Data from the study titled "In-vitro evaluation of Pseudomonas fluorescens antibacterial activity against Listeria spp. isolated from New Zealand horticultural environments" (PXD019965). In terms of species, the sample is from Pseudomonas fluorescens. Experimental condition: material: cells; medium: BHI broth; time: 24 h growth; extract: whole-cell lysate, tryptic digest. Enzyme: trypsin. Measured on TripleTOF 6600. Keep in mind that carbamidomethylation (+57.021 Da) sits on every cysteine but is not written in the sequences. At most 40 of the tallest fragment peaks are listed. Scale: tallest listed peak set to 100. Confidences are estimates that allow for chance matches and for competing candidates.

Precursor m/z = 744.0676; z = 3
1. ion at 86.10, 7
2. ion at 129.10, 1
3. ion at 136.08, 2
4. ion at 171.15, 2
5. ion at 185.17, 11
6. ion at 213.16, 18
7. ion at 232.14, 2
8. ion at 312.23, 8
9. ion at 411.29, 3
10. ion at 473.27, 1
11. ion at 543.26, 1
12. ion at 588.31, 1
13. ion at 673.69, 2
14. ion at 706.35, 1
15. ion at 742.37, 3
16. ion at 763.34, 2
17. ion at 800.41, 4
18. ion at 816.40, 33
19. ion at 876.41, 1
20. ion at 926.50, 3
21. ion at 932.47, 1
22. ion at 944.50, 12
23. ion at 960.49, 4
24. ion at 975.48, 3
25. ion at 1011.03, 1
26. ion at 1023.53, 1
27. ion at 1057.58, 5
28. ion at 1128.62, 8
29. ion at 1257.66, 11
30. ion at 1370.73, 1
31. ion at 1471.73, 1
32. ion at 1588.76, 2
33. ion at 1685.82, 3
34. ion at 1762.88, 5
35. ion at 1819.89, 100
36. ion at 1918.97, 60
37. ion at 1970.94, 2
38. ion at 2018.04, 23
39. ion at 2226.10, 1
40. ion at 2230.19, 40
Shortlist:
- VLVVGYDNIEAIKPMLQDGR | 99%
Precursor error: -0.8 ppm
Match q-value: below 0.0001
Precursor neutral mass: 2229.181 Da
Residues the ladder does not order: V1-L2, D7-N8, P14-M15, L16-D18, G19-R20
Matched peaks: 232.14: y2 +GR; 588.31: y5 +LQD; 816.40: y7 +PM; 944.50: y8 +K; 1057.58: y9 +I; 1128.62: y10 +A; 1257.66: y11 +E; 1370.73: y12 +I; 800.41: y14(2+) +DN; 1762.88: y15 +Y; 1819.89: y16 +G; 1918.97: y17 +V; 2018.04: y18 +V; 213.16: b2 +VL; 312.23: b3 +V; 411.29: b4 +V; 185.17: a2; 2230.19: p; 86.10: imm L/I; 136.08: imm Y